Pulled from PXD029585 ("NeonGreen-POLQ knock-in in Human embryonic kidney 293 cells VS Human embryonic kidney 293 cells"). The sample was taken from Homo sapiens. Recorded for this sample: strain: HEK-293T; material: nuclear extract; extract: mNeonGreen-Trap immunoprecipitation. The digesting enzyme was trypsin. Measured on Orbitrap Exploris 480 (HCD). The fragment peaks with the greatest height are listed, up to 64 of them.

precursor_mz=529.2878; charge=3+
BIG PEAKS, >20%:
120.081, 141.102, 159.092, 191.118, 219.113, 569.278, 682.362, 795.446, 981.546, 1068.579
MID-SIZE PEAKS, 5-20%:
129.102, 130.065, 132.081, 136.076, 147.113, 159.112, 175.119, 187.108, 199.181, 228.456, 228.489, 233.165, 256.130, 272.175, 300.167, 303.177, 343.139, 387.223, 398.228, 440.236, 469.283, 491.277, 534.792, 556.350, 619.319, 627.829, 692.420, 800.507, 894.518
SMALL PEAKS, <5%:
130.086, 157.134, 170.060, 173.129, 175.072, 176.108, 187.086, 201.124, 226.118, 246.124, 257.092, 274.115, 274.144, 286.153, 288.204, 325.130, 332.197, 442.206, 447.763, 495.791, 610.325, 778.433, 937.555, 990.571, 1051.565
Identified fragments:
| m/z | ion |
|---|---|
| 120.081 | immonium F |
| 159.092 | immonium W |
| 159.112 | int. SV-CO |
| 175.072 | int. SS |
| 175.119 | y1 |
| 187.108 | int. SV |
| 191.118 | a2 |
| 219.113 | b2 |
| 286.153 | y2-NH3 |
| 303.177 | y2 |
| 332.197 | b3 |
| 387.223 | int. SSVL |
| 398.228 | y6 2+ |
| 440.236 | y3 |
| 447.763 | y7 2+ |
| 491.277 | y8 2+ |
| 534.792 | y9 2+ |
| 569.278 | y4 |
| 619.319 | y10-NH3 2+ |
| 627.829 | y10 2+ |
| 682.362 | y5 |
| 795.446 | y6 |
| 894.518 | y7 |
| 981.546 | y8 |
| 1068.579 | y9 |
Candidate: AFIWSSVLIEHQR
Reliability: confident
Theoretical neutral mass: 1584.8413 Da
Share of listed intensity explained: 69%
Cleavages seen: 11 of 12
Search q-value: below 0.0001
Protein's organism: Homo sapiens